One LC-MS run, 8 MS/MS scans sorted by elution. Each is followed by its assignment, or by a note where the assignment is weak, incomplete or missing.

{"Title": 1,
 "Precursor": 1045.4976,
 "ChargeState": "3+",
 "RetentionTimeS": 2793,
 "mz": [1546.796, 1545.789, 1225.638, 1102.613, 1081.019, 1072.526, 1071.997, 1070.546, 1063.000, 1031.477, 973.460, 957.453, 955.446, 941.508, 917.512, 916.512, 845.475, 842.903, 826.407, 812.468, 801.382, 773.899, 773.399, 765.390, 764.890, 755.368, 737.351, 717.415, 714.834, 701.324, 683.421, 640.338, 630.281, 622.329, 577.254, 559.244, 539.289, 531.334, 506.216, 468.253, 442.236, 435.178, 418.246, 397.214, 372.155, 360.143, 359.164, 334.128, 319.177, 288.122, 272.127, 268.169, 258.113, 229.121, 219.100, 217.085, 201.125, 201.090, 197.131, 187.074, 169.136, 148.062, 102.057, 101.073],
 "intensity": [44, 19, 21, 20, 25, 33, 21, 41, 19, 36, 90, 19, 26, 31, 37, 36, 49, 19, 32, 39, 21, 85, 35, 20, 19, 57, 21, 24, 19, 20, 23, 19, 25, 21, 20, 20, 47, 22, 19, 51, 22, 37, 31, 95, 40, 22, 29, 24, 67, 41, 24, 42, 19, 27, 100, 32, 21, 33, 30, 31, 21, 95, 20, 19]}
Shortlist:
#1 ALQEKLEEEN(+0.98)GGEATTTEEVPVAEAATDAE picked at isotope +2 - 75%
#2 ALQEKLEEENGGEATTTEEVPVAEAATDAE picked at isotope +3 - 15%
Annotation under the best match: 101.073 [Q immonium]; 102.057 [E immonium]; 148.062 [y1]; 201.090 [y2-H2O]; 219.100 [y2]; 258.113 [int GEA]; 268.169 [int PVA]; 272.127 [int AEA]; 288.122 [int ATD]; 334.128 [y3]; 359.164 [int GEAT]; 360.143 [int TEE]; 397.214 [int PVAE]; 435.178 [y4]; 442.236 [b4]; 468.253 [int PVAEA]; 506.216 [y5]; 539.289 [int PVAEAA]; 559.244 [y6-H2O]; 577.254 [y6]; 683.421 [b6]; 714.834 [b13(2+)]; 812.468 [b7]; 842.903 [b16-NH3(2+)]; 941.508 [b8]; 955.446 [y10-H2O]; 957.453 [b18-H2O(2+)]; 973.460 [y10]; 1070.546 [b9]; 1071.997 [b20-NH3(2+)]; 1072.526 [y11]

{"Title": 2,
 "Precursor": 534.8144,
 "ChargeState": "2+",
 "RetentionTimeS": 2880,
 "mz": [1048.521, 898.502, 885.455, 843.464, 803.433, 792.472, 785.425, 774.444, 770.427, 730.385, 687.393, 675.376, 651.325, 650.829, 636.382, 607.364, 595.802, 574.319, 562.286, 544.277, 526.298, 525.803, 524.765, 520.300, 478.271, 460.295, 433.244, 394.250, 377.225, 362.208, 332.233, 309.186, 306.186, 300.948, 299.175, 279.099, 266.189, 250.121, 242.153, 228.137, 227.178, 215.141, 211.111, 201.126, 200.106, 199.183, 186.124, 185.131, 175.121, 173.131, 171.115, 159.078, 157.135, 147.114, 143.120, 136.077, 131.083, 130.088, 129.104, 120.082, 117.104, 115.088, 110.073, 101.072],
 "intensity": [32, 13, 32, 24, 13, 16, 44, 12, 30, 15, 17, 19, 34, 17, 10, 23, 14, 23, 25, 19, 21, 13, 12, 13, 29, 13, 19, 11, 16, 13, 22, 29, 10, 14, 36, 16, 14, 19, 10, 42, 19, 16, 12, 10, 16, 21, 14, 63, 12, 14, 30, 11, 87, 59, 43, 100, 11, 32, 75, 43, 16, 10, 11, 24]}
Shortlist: no peptide assigned

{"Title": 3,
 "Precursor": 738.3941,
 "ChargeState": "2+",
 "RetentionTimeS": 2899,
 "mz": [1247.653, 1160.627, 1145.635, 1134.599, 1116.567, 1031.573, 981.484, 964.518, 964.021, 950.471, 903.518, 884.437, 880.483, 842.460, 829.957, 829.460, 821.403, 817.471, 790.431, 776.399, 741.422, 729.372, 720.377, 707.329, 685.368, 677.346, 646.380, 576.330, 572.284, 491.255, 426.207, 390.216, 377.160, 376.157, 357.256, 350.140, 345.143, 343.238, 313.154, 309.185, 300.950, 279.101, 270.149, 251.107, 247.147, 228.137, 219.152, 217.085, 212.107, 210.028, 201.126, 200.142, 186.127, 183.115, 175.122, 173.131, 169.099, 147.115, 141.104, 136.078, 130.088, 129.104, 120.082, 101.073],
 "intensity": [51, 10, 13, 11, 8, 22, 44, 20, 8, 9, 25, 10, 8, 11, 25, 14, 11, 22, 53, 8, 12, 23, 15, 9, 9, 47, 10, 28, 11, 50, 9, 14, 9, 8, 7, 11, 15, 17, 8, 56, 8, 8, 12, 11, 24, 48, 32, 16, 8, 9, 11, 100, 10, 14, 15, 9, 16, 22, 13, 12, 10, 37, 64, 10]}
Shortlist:
#1 NISEQIIWTSQR picked at isotope +1 - 99%
Annotation: 101.073 [Q immonium]; 175.122 [y1]; 200.142 [a2]; 228.137 [b2]; 345.143 [int SEQ]; 390.216 [y3]; 426.207 [b4-H2O]; 491.255 [y4]; 572.284 [b5]; 677.346 [y5]; 685.368 [b6]; 729.372 [precursor-NH3(2+)]; 790.431 [y6]; 903.518 [y7]; 1031.573 [y8]; 1160.627 [y9]; 1247.653 [y10]

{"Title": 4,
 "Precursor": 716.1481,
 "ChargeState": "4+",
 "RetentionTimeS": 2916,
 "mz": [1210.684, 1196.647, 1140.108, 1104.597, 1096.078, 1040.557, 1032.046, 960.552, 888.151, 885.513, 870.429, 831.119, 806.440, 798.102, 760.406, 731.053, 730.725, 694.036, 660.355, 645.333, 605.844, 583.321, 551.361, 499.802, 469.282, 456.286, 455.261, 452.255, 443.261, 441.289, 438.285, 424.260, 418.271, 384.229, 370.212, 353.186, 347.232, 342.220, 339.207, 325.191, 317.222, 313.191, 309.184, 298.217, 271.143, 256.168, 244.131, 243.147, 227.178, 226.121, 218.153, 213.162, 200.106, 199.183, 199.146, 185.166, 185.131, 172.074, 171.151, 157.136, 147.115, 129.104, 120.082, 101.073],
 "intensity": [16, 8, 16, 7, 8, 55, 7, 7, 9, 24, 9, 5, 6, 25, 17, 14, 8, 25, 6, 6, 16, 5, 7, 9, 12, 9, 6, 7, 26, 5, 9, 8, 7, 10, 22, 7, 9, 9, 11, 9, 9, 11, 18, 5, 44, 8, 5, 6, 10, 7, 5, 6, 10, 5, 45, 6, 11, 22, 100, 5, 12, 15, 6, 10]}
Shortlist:
#1 VVGNVIAQPEVDKEATPDIPKLDDVAK picked at isotope +1 - 99%
Annotation: 101.073 [Q immonium]; 129.104 [y1-H2O]; 147.115 [y1]; 157.136 [int IA-CO]; 171.151 [a2]; 172.074 [int GN]; 185.131 [int IA]; 185.166 [int VI-CO]; 199.146 [b2]; 200.106 [int AQ]; 213.162 [int VI]; 218.153 [y2]; 226.121 [int QP]; 244.131 [int DK]; 256.168 [b3]; 271.143 [int VGN]; 313.191 [int IAQ]; 317.222 [y3]; 342.220 [a4]; 353.186 [b4-NH3]; 370.212 [b4]; 384.229 [int GNVI]; 441.289 [a5]; 443.261 [y8(2+)]; 452.255 [b5-NH3]; 469.282 [b5]; 499.802 [y9(2+)]; 605.844 [y11(2+)]; 694.036 [y19(3+)]; 760.406 [y21(3+)]; 798.102 [y22(3+)]; 831.119 [y23(3+)]; 885.513 [y8]; 888.151 [y25(3+)]; 1032.046 [y19-NH3(2+)]; 1040.557 [y19(2+)]; 1096.078 [y20-NH3(2+)]; 1140.108 [y21(2+)]; 1196.647 [y22(2+)]; 1210.684 [y11]

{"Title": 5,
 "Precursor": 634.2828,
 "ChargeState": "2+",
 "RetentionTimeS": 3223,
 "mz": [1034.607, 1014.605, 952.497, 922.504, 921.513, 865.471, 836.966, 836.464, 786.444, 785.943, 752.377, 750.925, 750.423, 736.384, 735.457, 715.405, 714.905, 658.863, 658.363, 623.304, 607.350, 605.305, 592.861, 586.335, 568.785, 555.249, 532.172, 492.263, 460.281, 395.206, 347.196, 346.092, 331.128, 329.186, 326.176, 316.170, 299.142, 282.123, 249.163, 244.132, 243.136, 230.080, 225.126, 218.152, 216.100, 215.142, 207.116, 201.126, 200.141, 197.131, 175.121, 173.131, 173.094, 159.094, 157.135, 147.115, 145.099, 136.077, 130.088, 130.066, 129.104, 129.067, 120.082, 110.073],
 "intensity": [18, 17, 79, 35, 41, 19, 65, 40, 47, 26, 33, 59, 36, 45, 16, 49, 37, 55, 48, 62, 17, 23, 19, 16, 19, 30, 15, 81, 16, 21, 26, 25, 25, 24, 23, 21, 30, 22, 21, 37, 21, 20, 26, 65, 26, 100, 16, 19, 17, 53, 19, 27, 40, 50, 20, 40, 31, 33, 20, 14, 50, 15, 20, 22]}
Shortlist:
#1 N(+0.98)DDWLMPGYR - 95%
Annotation: 136.077 [Y immonium]; 159.094 [W immonium]; 175.121 [y1]; 346.092 [b3]; 395.206 [y3]; 492.263 [y4]; 532.172 [b4]; 623.304 [y5]; 736.384 [y6]

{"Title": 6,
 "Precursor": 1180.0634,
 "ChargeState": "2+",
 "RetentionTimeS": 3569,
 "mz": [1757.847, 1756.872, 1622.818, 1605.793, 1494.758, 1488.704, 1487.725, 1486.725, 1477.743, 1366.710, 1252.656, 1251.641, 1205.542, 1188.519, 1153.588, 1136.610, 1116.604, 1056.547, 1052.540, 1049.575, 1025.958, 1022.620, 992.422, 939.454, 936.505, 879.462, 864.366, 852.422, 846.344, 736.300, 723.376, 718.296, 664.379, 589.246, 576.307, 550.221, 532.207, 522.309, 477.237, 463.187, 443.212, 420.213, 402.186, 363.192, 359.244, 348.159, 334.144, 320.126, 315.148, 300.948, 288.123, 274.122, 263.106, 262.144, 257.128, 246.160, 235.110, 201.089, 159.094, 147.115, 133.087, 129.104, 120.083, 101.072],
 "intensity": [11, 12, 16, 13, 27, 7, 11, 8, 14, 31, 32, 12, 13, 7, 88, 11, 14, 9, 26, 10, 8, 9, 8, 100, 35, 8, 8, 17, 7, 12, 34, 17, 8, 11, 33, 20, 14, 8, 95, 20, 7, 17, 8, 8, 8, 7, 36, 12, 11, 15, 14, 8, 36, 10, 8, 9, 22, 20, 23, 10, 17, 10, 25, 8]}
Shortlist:
#1 DFAESWQQNVTISEFVGGTDK picked at isotope +1 - 99%
Annotation: 101.072 [Q immonium]; 120.083 [F immonium]; 129.104 [y1-H2O]; 147.115 [y1]; 159.094 [W immonium]; 201.089 [int AE]; 235.110 [a2]; 257.128 [int QQ]; 262.144 [y2]; 263.106 [b2]; 274.122 [int SW]; 288.123 [int AES]; 315.148 [int WQ]; 334.144 [b3]; 348.159 [int FAE]; 363.192 [y3]; 420.213 [y4]; 443.212 [int WQQ]; 463.187 [b4]; 477.237 [y5]; 532.207 [b5-H2O]; 550.221 [b5]; 576.307 [y6]; 718.296 [b6-H2O]; 723.376 [y7]; 736.300 [b6]; 846.344 [b7-H2O]; 852.422 [y8]; 864.366 [b7]; 939.454 [y9]; 992.422 [b8]; 1052.540 [y10]; 1153.588 [y11]; 1188.519 [b10-NH3]; 1205.542 [b10]; 1252.656 [y12]; 1366.710 [y13]; 1477.743 [y14-NH3]; 1488.704 [b13-H2O]; 1494.758 [y14]; 1605.793 [y15-NH3]; 1622.818 [y15]

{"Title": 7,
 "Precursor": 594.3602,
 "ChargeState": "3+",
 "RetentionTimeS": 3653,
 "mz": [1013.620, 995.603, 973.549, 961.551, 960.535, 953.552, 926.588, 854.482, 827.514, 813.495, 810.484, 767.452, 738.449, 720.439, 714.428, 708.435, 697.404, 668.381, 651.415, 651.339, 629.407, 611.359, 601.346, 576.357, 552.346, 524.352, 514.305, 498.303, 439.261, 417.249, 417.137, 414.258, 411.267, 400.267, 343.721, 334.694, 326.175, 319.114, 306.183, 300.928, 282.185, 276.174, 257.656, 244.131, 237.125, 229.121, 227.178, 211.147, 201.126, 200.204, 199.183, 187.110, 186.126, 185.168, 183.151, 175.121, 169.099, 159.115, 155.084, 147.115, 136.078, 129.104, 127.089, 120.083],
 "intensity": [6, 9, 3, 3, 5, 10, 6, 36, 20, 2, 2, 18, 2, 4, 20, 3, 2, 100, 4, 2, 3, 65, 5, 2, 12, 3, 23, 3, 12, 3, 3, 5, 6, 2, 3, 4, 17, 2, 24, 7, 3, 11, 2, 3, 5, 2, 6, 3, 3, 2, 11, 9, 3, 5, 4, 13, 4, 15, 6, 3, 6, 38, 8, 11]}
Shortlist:
#1 FKPLDILVSVGPPLER picked at isotope +1 - 99%
Annotation: 120.083 [F immonium]; 127.089 [int GP-CO]; 155.084 [int GP]; 159.115 [int VS-CO]; 169.099 [int VS-H2O]; 175.121 [y1]; 183.151 [int PL-CO]; 187.110 [int VS]; 199.183 [int IL-CO]; 201.126 [int LD-CO]; 211.147 [int PL]; 227.178 [int IL]; 229.121 [int LD]; 244.131 [int SVG]; 257.656 [y4(2+)]; 276.174 [b2]; 306.183 [y5(2+)]; 326.175 [int PLD]; 334.694 [y6(2+)]; 414.258 [b7(2+)]; 417.249 [y3]; 439.261 [int PLDI]; 498.303 [b9-H2O(2+)]; 514.305 [y4]; 552.346 [int PLDIL]; 576.357 [b11-H2O(2+)]; 601.346 [b5]; 611.359 [y5]; 651.415 [int PLDILV]; 668.381 [y6]; 697.404 [b6-NH3]; 714.428 [b6]; 767.452 [y7]; 810.484 [b7-NH3]; 827.514 [b7]; 854.482 [y8]; 926.588 [b8]; 953.552 [y9]; 995.603 [b9-H2O]; 1013.620 [b9]

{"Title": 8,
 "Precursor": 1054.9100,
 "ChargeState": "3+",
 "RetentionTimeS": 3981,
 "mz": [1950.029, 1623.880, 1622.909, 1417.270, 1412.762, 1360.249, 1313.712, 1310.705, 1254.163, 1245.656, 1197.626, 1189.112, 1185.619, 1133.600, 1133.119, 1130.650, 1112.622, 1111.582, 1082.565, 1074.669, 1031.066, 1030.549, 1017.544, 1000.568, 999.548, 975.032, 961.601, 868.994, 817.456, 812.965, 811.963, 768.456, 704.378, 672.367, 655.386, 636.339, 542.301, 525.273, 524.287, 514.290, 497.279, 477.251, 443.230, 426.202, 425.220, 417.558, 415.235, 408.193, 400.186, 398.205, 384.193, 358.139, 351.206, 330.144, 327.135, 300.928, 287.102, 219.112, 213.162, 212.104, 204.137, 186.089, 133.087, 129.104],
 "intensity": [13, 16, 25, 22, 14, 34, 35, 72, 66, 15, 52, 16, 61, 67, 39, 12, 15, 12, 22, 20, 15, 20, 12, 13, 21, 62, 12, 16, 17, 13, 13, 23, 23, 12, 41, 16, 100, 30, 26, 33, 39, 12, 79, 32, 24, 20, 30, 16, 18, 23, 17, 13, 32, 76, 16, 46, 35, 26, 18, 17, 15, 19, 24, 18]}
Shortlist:
#1 SGGQLVILETSQPDNPLVKPFWQLYFGK picked at isotope +1 - 99%
Annotation: 129.104 [y1-H2O]; 186.089 [int GQ]; 204.137 [y2]; 212.104 [int NP]; 213.162 [int LV]; 327.135 [int PDN]; 330.144 [b4]; 351.206 [y3]; 415.235 [a5]; 425.220 [b5-H2O]; 426.202 [b5-NH3]; 443.230 [b5]; 524.287 [b6-H2O]; 525.273 [b6-NH3]; 542.301 [b6]; 636.339 [int PDNPLV]; 655.386 [b7]; 768.456 [b8]; 811.963 [y13(2+)]; 868.994 [y14(2+)]; 975.032 [y16(2+)]; 1030.549 [y17-NH3(2+)]; 1082.565 [y18(2+)]; 1133.119 [y19(2+)]; 1185.619 [y9]; 1189.112 [y20-NH3(2+)]; 1197.626 [y20(2+)]; 1245.656 [y21-NH3(2+)]; 1254.163 [y21(2+)]; 1310.705 [b13]; 1313.712 [y10]; 1360.249 [y23(2+)]; 1412.762 [y11]; 1622.909 [y13]

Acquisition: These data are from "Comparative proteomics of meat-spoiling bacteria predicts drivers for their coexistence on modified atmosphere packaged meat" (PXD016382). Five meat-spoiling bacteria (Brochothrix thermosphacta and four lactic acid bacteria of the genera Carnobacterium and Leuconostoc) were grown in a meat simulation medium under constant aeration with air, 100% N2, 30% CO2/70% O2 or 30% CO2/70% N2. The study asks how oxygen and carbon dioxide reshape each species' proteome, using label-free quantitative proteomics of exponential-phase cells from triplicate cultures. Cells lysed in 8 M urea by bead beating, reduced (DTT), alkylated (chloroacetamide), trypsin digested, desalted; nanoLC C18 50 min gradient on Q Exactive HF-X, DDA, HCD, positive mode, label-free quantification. Conditions of this sample: material: bacterial cells; medium: meat simulation medium; time: exponential growth phase. Protease used: trypsin. Instrument and fragmentation method: Q Exactive HF-X, HCD.